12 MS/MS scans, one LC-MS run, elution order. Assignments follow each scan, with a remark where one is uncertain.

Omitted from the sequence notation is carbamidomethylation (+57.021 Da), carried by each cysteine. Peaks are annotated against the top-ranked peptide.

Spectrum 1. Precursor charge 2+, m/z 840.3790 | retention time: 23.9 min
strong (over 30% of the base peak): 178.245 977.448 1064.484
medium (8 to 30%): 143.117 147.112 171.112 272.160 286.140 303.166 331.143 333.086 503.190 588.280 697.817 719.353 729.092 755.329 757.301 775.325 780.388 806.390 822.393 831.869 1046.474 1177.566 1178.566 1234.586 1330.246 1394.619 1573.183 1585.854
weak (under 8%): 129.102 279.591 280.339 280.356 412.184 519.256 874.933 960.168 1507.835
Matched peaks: 1064.484 = y10+, 977.448 = y9+, 1234.586 = y12+, 143.117 = a2+, 806.390 = y7+, 286.140 = b3+, 333.086 = internal-DCG, 147.112 = y1+, 755.329 = y14++, 503.190 = b5+, 1046.474 = y10-H2O+, 171.112 = b2+, 831.869 = parent-NH3++, 1178.566 = y11+ isotope, 331.143 = internal-CGI, 697.817 = y13++, 1177.566 = y11+, 1394.619 = y13+, 719.353 = y6+, 272.160 = y2-H2O+, 129.102 = y1-H2O+
Best hit: GLDCGISGNSGKDEE[+14.0157]K
Reliability: moderate
Alternative assignments: GLDCGISGNSGKDE[+14.0157]EK (very low)
The doubt is over which residue is modified.

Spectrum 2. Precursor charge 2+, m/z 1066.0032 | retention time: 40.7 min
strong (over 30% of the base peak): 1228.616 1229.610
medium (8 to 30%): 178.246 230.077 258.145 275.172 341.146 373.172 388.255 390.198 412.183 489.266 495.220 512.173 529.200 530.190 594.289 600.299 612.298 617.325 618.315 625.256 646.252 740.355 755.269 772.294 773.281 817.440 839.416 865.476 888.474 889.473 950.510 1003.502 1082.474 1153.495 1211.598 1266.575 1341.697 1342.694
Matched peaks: 1229.610 = y11+ isotope, 1228.616 = y11+, 617.325 = y5+, 489.266 = y4+, 1342.694 = y12+ isotope, 390.198 = y3+, 1341.697 = y12+, 412.183 = internal-PQDA, 512.173 = b5-H2O+, 772.294 = b7-H2O+, 341.146 = internal-PQD, 373.172 = y3-NH3+, 230.077 = b2+, 773.281 = b7-NH3+, 1003.502 = y9+, 1211.598 = y11-NH3+, 600.299 = y5-NH3+, 888.474 = y8+, 625.256 = b6-H2O+, 817.440 = y7+, 612.298 = internal-PQDATV
Best hit: NDNN[+0.9840]ALM[+15.9949]IPQDATVQVQDK
Reliability: very low
Alternative assignments: NDNNALM[+15.9949]IPQDATVQVQDK picked at isotope +1 (very low); NDNNALM[+15.9949]IPQ[+0.9840]DATVQVQDK (very low); NDN[+0.9840]NALM[+15.9949]IPQDATVQVQDK (very low)

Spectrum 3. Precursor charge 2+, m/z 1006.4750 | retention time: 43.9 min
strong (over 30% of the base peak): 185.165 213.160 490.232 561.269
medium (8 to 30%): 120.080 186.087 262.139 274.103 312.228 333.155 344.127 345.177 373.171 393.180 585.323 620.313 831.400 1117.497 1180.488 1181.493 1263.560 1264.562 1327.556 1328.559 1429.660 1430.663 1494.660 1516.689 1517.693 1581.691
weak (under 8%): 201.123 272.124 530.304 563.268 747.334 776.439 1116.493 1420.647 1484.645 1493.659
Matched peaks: 490.232 = y4+, 213.160 = b2+, 561.269 = y5+, 185.165 = a2+, 262.139 = y2+, 120.080 = F immonium, 1328.559 = y12+ isotope, 1264.562 = y12-CH4SO+ isotope, 1181.493 = y11+ isotope, 373.171 = internal-VTDG, 585.323 = b6+, 312.228 = b3+, 1180.488 = y11+, 344.127 = internal-PMD, 1327.556 = y12+, 1117.497 = y11-CH4SO+ isotope, 831.400 = y8+, 1263.560 = y12-CH4SO+, 274.103 = internal-TDG, 393.180 = y3+, 201.123 = internal-VT, 1116.493 = y11-CH4SO+, 272.124 = internal-DGV
Best hit: IVVTDGVFSM[+15.9949]DGNVAPMDK picked at isotope +1
Reliability: low
Alternative assignments: IVVTDGVFSM[+15.9949]DGN[+0.9840]VAPMDK (very low)
Deamidation and a 13C precursor both add about 1 Da.

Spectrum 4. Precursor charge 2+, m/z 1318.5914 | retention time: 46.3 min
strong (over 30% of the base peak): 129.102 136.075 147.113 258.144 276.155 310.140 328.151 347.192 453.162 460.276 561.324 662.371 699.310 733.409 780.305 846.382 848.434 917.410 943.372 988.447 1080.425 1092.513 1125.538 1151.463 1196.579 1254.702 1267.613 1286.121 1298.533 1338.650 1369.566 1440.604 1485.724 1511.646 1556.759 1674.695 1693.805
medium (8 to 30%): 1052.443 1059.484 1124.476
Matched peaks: 347.192 = y3+, 1092.513 = y20++, 1080.425 = b9+, 1338.650 = y13+, 460.276 = y4+, 561.324 = y5+, 1151.463 = b10+, 733.409 = y7+, 1369.566 = b12+, 1298.533 = b11+, 1440.604 = b13+, 1556.759 = y15+, 662.371 = y6+, 943.372 = b8+, 1511.646 = b14+, 1485.724 = y14+, 1267.613 = y12+, 258.144 = y2-H2O+, 1196.579 = y11+, 1693.805 = y16+, 780.305 = b7+, 699.310 = internal-PSE[+14.0157]YHA, 276.155 = y2+, 147.113 = y1+, 136.075 = Y immonium, 328.151 = internal-PSE[+14.0157], 1125.538 = y10+, 310.140 = a3+, 848.434 = y8+, 453.162 = b4+, 1674.695 = b15+, 129.102 = y1-H2O+
Best hit: YSSDPSE[+14.0157]YHAFAAAYNDATTIAEK
Reliability: high
Chemical formula: C117H166N28O42; Bonds covered: 18 of 23; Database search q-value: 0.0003

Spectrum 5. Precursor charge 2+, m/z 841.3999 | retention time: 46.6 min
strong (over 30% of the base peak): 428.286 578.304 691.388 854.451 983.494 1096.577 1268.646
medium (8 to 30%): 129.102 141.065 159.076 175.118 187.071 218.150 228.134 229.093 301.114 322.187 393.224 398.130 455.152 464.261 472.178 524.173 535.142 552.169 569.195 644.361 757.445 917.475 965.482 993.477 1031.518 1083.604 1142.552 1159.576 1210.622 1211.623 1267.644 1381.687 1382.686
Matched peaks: 983.494 = y8+, 854.451 = y7+, 1096.577 = y9+, 578.304 = y5+, 691.388 = y6+, 1268.646 = y11+ isotope, 1267.644 = y11+, 1211.623 = y10+ isotope, 1210.622 = y10+, 301.114 = b3+, 1382.686 = y12+ isotope, 187.071 = b2+, 393.224 = y3+, 175.118 = y1+, 464.261 = y4+, 322.187 = y2+, 965.482 = y8-H2O+, 455.152 = b5-NH3+, 569.195 = b6-NH3+, 159.076 = a2+, 1381.687 = y12+, 472.178 = b5+, 229.093 = internal-NN, 228.134 = internal-NI, 398.130 = b4-NH3+
Best hit: N[+0.9840]ANNGNIEYINAAFR
Reliability: high
Chemical formula: C72H108N22O25; Bonds covered: 13 of 14

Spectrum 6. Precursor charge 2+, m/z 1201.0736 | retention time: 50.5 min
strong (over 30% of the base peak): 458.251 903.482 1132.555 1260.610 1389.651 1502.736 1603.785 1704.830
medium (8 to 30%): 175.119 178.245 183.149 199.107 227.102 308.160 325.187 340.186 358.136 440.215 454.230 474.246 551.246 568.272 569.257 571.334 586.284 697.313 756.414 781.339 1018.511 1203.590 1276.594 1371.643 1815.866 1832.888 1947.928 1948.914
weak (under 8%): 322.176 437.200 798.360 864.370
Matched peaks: no ion series assigned
Best hit: unassigned

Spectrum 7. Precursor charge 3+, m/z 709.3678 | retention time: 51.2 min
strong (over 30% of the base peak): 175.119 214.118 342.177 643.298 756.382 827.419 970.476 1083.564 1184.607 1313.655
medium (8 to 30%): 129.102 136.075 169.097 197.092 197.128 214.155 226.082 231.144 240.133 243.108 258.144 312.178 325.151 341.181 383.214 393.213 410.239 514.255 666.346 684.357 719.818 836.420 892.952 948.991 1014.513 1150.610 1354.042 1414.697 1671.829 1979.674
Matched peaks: no ion series assigned
Best hit: unassigned

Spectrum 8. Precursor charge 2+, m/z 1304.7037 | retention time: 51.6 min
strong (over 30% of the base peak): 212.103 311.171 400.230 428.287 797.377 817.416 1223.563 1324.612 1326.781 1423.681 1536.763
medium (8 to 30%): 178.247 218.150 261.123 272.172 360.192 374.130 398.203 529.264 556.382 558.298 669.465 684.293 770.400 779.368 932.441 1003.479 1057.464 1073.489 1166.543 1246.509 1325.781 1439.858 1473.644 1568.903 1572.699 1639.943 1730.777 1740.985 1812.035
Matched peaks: 428.287 = y4+, 556.382 = y5+, 1325.781 = y12+, 669.465 = y6+, 218.150 = y2+
Best hit: ANVS[+27.9949]NGNIATAEISNDVLQLKPLAK
Reliability: very low
Alternative assignments: ANVSNGNIAT[+27.9949]AEISNDVLQLKPLAK (very low)
The doubt is over which residue is modified.

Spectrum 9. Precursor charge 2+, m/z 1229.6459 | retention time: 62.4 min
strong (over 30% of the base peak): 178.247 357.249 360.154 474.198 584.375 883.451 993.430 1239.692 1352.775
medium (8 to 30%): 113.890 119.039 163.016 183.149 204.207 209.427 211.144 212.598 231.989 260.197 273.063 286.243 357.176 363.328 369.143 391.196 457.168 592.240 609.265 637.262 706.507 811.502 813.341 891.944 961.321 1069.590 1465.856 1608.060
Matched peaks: no ion series assigned
Best hit: no reliable match

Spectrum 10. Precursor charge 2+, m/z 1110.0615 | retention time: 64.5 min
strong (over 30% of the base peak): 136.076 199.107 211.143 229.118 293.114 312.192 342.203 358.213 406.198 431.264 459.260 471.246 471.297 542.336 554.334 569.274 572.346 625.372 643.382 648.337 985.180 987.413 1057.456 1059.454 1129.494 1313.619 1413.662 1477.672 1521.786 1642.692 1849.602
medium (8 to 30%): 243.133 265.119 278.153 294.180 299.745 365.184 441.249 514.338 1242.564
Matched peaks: 312.192 = b3+, 358.213 = internal-PLF, 643.382 = b6+, 625.372 = b6-H2O+, 542.336 = internal-PLFLA, 572.346 = b5+, 1413.662 = y13-CH4SO+, 459.260 = b4+, 554.334 = b5-H2O+, 136.076 = Y immonium, 471.297 = internal-PLFL, 1477.672 = y13+, 431.264 = a4+, 648.337 = y6+, 199.107 = b2+, 278.153 = y2+, 294.180 = b3-H2O+, 441.249 = b4-H2O+
Best hit: TPLFLAVLN[+0.9840]GSFM[+15.9949]YAADLMK
Reliability: high
Chemical formula: C103H159N21O29S2; Bonds covered: 8 of 19

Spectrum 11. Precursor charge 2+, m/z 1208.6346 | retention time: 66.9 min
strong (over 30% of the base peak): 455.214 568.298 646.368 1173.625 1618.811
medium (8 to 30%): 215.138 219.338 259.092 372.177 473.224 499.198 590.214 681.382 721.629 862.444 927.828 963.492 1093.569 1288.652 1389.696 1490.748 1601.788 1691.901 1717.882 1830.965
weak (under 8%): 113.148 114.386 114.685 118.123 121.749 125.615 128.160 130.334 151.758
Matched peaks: no ion series assigned
Best hit: no confident match

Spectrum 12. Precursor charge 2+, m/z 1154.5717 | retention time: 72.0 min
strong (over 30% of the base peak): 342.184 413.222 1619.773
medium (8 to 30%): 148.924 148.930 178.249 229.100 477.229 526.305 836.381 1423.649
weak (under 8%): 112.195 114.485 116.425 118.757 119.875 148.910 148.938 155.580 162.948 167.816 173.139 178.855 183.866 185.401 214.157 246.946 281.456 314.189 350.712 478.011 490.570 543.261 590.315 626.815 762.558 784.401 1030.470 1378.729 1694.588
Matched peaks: 413.222 = b4+, 342.184 = b3+, 1619.773 = y15+, 229.100 = b2+, 526.305 = b5+, 836.381 = y8+, 477.229 = y5+, 1423.649 = y13+, 314.189 = a3+, 590.315 = y6+, 543.261 = internal-PVSMQ
Best hit: [+26.0157]-MALALYPVSMQQIMDIADSGK
Reliability: low

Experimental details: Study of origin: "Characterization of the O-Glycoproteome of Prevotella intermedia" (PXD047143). Organism(s): Prevotella intermedia ATCC 25611 = DSM 20706. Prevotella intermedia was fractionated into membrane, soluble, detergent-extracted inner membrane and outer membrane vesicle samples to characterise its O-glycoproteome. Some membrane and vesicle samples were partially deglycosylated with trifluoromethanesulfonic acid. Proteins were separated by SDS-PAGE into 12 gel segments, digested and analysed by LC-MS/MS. Sample details: strain: ATCC 25611. The protease used was trypsin. Instrument of acquisition: Orbitrap Fusion Lumos.